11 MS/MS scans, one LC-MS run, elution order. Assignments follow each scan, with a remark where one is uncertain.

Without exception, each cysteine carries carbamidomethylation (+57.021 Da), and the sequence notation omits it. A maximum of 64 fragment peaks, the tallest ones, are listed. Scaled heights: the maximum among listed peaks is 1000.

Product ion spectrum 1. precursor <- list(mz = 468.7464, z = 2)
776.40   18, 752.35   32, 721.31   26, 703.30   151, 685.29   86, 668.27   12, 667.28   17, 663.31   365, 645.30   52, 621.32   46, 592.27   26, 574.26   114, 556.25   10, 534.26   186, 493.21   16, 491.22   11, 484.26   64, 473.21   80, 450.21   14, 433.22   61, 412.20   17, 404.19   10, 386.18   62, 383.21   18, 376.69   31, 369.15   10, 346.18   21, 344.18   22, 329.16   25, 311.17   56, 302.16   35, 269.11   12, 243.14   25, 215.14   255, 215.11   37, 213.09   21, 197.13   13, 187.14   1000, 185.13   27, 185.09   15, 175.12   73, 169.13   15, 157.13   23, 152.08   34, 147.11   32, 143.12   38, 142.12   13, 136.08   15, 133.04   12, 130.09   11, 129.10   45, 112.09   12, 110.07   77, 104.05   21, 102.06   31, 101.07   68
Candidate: LAMHTAHR [highly likely, 90%]
Modified residues: none
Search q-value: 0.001
Organism: Bombyx mori
Observed mass: 935.478 Da
Identified fragments:
imm. H: 110.07
y1: 175.12
y4: 484.26
y5 2+: 311.17
y5: 621.32
y5-H2O 2+: 302.16
y6: 752.35
y6 2+: 376.69
b2: 185.13
a2: 157.13
imm. M: 104.05
y3: 383.21
y7 2+: 412.20
imm. R-NH3: 112.09

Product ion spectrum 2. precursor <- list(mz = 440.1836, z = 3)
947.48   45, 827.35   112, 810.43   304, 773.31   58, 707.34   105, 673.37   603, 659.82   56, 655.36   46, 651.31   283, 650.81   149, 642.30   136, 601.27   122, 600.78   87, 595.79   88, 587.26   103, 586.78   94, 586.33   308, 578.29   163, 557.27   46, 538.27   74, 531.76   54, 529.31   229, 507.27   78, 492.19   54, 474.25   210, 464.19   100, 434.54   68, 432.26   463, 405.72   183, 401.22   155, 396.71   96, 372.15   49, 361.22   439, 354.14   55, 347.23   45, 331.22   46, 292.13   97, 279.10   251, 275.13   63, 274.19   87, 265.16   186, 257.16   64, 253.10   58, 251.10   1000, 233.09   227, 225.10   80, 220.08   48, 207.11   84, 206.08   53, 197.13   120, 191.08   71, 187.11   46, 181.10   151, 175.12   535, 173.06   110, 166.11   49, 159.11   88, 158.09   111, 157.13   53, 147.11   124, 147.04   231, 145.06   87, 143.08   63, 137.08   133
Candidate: LCSMCEHPER [highly likely, 90%]
Modified residues: only the fixed ones
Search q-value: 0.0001
Organism: Bombyx mori
Observed mass: 1317.529 Da
Identified fragments:
y1: 175.12
y3: 401.22
y6: 827.35
y1-NH3: 158.09
y4: 538.27
Another precursor seems to contribute: YDYQQDHHSGPASVR, 4+, precursor 440.70. Ions: y2 274.19, b2 279.10, y3 361.22, y4 432.26, y5 529.31, y6 586.33, y7 673.37, y8 810.43, y9 947.48

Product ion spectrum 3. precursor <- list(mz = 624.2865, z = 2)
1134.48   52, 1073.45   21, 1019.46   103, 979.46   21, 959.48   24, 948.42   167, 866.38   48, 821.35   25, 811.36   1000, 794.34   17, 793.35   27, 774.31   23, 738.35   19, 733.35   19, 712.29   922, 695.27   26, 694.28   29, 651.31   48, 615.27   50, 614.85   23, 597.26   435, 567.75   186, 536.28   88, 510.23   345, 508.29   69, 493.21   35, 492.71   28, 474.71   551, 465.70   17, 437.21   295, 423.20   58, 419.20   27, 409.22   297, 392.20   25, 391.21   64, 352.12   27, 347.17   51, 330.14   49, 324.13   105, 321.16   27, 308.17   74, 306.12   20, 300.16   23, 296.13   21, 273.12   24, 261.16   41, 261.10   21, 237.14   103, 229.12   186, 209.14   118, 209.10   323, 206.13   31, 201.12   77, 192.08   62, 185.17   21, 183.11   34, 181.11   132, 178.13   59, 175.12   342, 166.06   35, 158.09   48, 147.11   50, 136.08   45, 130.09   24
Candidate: LDAHVDSYGDR [almost certain, 99%]
Modified residues: none
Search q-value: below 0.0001
Observed mass: 1246.558 Da
Identified fragments:
y7: 811.36
y6: 712.29
y8 2+: 474.71
y5: 597.26
y4: 510.23
y1: 175.12
int. AH: 209.10
a4: 409.22
b4: 437.21
b2: 229.12
y10 2+: 567.75
y8: 948.42
int. AH-CO: 181.11
int. HV-CO: 209.14
int. DAH: 324.13
int. HV: 237.14
y9: 1019.46
b5: 536.28
a2: 201.12
int. AHV: 308.17
a5: 508.29
int. DAHV: 423.20
y10: 1134.48
y3: 347.17
y3-NH3: 330.14
b6: 651.31
y1-NH3: 158.09
imm. Y: 136.08
y4-NH3: 493.21
y6-H2O: 694.28
y7-H2O: 793.35
b4-H2O: 419.20
y6-NH3: 695.27
y2-NH3: 273.12
b3: 300.16
b10: 1073.45
b7: 738.35
y8-H2O 2+: 465.70

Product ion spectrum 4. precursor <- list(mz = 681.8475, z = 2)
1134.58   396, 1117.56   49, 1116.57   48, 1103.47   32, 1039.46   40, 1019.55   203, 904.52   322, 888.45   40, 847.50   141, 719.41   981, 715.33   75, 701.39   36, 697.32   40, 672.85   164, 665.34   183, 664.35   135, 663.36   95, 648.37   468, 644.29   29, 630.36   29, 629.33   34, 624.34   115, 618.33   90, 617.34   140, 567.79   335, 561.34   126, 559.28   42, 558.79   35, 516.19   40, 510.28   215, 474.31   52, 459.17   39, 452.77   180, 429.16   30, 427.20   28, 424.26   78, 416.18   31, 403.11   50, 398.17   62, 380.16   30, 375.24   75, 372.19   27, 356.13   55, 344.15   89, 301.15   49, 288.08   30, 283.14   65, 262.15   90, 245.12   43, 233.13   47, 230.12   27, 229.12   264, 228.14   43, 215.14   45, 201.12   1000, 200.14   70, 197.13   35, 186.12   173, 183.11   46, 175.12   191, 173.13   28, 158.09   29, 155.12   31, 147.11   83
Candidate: DIDDGKASSVISR [almost certain, 99%]
Modified residues: none
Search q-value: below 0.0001
Observed mass: 1361.680 Da
Identified fragments:
a2: 201.12
y7: 719.41
y6: 648.37
y11: 1134.58
y11 2+: 567.79
y9: 904.52
b2: 229.12
y10 2+: 510.28
y10: 1019.55
y1: 175.12
y9 2+: 452.77
int. GK: 186.12
prec-H2O 2+: 672.85
y8: 847.50
y5: 561.34
y12 2+: 624.34
y2: 262.15
b3: 344.15
y8 2+: 424.26
y3: 375.24
b7: 715.33
int. KA: 200.14
y4: 474.31
y11-NH3: 1117.56
int. DGK: 301.15
y11-H2O: 1116.57
y2-NH3: 245.12
y11-NH3 2+: 559.28
b5: 516.19
b7-H2O: 697.32
y7-H2O: 701.39
y11-H2O 2+: 558.79
int. DDGK: 416.18
int. DDG: 288.08
b6: 644.29
y1-NH3: 158.09
y6-H2O: 630.36
int. DGKA: 372.19

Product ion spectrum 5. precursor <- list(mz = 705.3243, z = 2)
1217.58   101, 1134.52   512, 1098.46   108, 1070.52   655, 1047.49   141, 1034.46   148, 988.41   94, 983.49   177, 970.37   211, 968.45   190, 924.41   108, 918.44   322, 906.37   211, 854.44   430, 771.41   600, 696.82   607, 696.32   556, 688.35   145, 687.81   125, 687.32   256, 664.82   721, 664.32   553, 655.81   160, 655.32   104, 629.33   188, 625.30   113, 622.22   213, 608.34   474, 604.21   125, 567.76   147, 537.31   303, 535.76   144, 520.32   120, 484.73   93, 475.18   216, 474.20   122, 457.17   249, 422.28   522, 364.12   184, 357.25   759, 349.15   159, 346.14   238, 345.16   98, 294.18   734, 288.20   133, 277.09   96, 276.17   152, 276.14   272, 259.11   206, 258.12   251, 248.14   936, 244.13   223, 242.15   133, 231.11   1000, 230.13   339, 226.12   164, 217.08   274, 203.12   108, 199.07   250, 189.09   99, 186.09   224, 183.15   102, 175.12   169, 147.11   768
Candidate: QFSEM(ox)YADKFK [almost certain, 99%]
Modified residues: oxidation on M5
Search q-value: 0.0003
Observed mass: 1408.634 Da
Identified fragments:
a2: 248.14
y1: 147.11
y2: 294.18
y9-CH4SO: 1070.52
prec-NH3 2+: 696.82
y6: 771.41
prec-H2O 2+: 696.32
y3: 422.28
y9: 1134.52
y5: 608.34
y7-CH4SO: 854.44
y7: 918.44
y4: 537.31
int. SE: 217.08
b2: 276.14
b2-H2O: 258.12
int. SE-H2O: 199.07
b3-NH3: 346.14
int. DK: 244.13
b4-NH3: 475.18
b5-NH3: 622.22
b8-H2O: 970.37
b2-NH3: 259.11
int. SEM(ox): 364.12
y8-CH4SO: 983.49
y2-H2O: 276.17
y9 2+: 567.76
y9-CH4SO 2+: 535.76
y8: 1047.49
b4-H2O: 474.20
b9-H2O: 1098.46
y10-CH4SO: 1217.58
int. SE-CO: 189.09
b3-H2O: 345.16
int. EM(ox): 277.09

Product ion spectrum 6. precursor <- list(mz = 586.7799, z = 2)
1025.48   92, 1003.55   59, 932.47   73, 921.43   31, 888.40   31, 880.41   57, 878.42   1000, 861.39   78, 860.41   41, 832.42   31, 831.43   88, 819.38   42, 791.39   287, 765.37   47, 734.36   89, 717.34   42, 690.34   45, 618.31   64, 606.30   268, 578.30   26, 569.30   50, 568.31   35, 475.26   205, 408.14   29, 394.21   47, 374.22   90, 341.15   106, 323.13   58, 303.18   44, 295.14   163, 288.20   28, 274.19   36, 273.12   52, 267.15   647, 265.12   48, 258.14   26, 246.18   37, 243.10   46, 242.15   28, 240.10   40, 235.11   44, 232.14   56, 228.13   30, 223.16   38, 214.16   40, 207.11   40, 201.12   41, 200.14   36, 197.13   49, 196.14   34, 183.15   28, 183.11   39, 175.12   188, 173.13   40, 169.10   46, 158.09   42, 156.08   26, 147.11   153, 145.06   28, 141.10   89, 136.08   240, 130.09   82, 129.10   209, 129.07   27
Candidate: FFSGQMTAAGR [almost certain, 99%]
Modified residues: none
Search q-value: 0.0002
Organism: Bombyx mori
Observed mass: 1171.545 Da
Identified fragments:
y9: 878.42
a2: 267.15
y8: 791.39
y6: 606.30
y5: 475.26
y1: 175.12
b2: 295.14
y10: 1025.48
y4: 374.22
y7: 734.36
y9-NH3: 861.39
y2: 232.14
int. SGQ: 273.12
y3: 303.18
int. FS: 235.11
y1-NH3: 158.09
y9-H2O: 860.41
int. FS-CO: 207.11
int. SG: 145.06
int. AG: 129.07

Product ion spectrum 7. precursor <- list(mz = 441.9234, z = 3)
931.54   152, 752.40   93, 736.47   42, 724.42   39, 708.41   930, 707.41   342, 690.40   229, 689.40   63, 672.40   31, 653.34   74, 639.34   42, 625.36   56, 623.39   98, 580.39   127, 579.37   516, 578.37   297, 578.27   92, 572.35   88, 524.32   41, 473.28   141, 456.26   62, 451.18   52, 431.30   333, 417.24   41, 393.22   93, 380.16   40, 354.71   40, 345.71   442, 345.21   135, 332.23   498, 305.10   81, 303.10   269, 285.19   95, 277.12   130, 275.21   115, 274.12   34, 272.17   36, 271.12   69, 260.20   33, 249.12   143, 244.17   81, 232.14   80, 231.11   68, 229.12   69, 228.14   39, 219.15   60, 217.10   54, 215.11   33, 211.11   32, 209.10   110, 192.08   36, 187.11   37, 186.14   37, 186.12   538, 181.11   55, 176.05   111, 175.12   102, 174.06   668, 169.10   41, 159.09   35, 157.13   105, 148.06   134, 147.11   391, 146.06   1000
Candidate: ALAHPYVVQLGR [highly likely, 90%]
Modified residues: none
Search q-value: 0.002
Organism: Bombyx mori
Observed mass: 1322.748 Da
Identified fragments:
y8: 931.54
y4: 473.28
a2: 157.13
y1: 175.12
b4: 393.22
y5: 572.35
y2: 232.14
b6: 653.34
y4-NH3: 456.26
b8-H2O 2+: 417.24
y2-NH3: 215.11

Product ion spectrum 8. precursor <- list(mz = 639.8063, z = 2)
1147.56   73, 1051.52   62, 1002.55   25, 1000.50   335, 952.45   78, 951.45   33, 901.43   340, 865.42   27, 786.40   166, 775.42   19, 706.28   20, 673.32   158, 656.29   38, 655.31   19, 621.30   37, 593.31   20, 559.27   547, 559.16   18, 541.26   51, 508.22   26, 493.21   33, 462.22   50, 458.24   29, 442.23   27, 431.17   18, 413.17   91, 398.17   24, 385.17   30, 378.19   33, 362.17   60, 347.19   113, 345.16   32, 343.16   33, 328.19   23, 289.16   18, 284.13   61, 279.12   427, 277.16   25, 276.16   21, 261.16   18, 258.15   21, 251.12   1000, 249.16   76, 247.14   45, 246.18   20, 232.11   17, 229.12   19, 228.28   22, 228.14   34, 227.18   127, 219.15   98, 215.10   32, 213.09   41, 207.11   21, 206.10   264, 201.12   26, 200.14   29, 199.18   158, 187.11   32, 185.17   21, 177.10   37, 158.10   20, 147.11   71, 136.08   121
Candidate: MFVDLNPDAEK [almost certain, 99%]
Modified residues: none
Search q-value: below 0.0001
Organism: Bombyx mori
Observed mass: 1277.598 Da
Identified fragments:
a2: 251.12
y5: 559.27
b2: 279.12
y8: 901.43
y9: 1000.50
y7: 786.40
y6: 673.32
y3: 347.19
int. FV-CO: 219.15
int. PDAE: 413.17
y10: 1147.56
y1: 147.11
int. PDA: 284.13
int. FVD: 362.17
y5-H2O: 541.26
y4: 462.22
int. FV: 247.14
int. PD: 213.09
y6-NH3: 656.29
int. LN: 228.14
b3: 378.19
b4: 493.21
int. DLN: 343.16
int. VD: 215.10
int. VD-CO: 187.11
int. LN-CO: 200.14
int. VDLN: 442.23
int. DL-CO: 201.12
int. NPDA: 398.17
int. VDL: 328.19
y2-H2O: 258.15
y2: 276.16
int. DL: 229.12
y6-H2O: 655.31

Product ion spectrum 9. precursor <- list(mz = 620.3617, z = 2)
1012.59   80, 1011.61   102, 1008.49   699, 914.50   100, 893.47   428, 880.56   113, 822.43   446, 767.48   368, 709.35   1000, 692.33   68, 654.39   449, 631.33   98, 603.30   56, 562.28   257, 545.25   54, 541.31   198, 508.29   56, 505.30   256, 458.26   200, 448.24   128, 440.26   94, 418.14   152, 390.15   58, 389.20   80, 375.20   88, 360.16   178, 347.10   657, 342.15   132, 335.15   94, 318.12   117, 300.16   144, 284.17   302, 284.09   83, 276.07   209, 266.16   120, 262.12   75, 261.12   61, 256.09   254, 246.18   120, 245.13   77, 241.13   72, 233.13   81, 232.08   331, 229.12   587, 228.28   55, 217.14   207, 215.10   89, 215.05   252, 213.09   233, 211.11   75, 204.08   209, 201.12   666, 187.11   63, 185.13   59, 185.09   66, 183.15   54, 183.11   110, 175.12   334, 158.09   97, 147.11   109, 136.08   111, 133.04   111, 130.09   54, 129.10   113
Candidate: EVMILITGVHK [almost certain, 99%]
Modified residues: none
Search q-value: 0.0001
Observed mass: 1238.709 Da
Identified fragments:
a2: 201.12
b2: 229.12
y6: 654.39
y7: 767.48
y2: 284.17
y5: 541.31
b3: 360.16
b3-H2O: 342.15
y2-H2O: 266.16
y8: 880.56
y1-H2O: 129.10
y1: 147.11
y9: 1011.61
y4: 440.26
b2-H2O: 211.11
y1-NH3: 130.09
Another precursor seems to contribute: ACDAIFNLCR, 2+, precursor 620.28. Ions: y1 175.12, b2 232.08, y2 335.15, b3 347.10, b4 418.14, y3 448.24, y4 562.28, y5 709.35, y6 822.43, y7 893.47, y8 1008.49

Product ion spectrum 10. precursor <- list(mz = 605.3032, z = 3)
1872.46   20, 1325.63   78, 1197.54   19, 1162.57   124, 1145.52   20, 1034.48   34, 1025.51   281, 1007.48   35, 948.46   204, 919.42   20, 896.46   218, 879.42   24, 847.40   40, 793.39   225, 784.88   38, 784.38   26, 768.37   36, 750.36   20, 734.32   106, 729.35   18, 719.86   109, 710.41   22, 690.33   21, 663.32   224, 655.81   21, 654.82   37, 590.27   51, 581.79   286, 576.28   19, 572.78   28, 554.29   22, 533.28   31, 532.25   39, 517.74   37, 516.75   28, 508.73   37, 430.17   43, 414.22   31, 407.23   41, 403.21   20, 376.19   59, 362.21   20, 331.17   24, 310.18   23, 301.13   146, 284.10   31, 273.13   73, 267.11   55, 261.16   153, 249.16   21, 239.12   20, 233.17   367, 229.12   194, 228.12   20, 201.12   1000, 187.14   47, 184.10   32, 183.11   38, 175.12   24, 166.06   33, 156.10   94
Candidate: DIFIYHEGERFPYK [almost certain, 99%]
Modified residues: none
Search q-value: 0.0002
Organism: Bombyx mori
Observed mass: 1812.888 Da
Identified fragments:
a2: 201.12
int. IF-CO: 233.17
y9 2+: 581.79
y8: 1025.51
y12 2+: 793.39
y10 2+: 663.32
y7: 896.46
b2: 229.12
int. IF: 261.16
int. YH: 301.13
y9: 1162.57
y11 2+: 719.86
y10: 1325.63
int. YH-CO: 273.13
b3: 376.19
int. HE: 267.11
int. YHE: 430.17
y3: 407.23
y12-NH3 2+: 784.88
int. IYH: 414.22
y9-H2O 2+: 572.78
y2: 310.18
y5: 710.41
y4: 554.29
int. HE-CO: 239.12

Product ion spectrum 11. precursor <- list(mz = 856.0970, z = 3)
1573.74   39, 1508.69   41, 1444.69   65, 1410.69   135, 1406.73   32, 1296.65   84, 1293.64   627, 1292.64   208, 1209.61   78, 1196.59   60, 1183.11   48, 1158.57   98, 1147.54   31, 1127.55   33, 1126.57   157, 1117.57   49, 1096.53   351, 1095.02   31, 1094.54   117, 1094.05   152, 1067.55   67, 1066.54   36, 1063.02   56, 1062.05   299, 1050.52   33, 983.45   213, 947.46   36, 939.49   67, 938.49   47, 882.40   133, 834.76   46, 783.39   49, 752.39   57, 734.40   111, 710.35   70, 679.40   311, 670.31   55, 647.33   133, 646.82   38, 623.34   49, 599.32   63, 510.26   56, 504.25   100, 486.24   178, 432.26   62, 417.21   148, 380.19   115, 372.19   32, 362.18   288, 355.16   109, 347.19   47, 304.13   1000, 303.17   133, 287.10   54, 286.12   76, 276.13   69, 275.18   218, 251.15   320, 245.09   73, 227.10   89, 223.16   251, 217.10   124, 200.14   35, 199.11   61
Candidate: HLEPFGVM(ox)GDLATTMRDPLFFR [about even, 55%]
Observed mass: 2565.269 Da
Identified fragments:
b2: 251.15
y5: 679.40
y19-CH4SO 2+: 1062.05
b3-H2O: 362.18
a2: 223.16
y20-CH4SO 2+: 1126.57
y19 2+: 1094.05
b3: 380.19
y12 2+: 734.40
y20 2+: 1158.57
b21 2+: 1196.59
y13-NH3 2+: 783.39
prec-CH4SO 3+: 834.76

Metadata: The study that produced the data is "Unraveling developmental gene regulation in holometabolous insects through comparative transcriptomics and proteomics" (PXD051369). The sample originates from Bombyx mori. The sample: material: whole animal; time: pupa, day 3 post-pupation; stage: pupa. The proteins were cleaved with trypsin. Spectra were recorded on Orbitrap Exploris 480 using HCD fragmentation.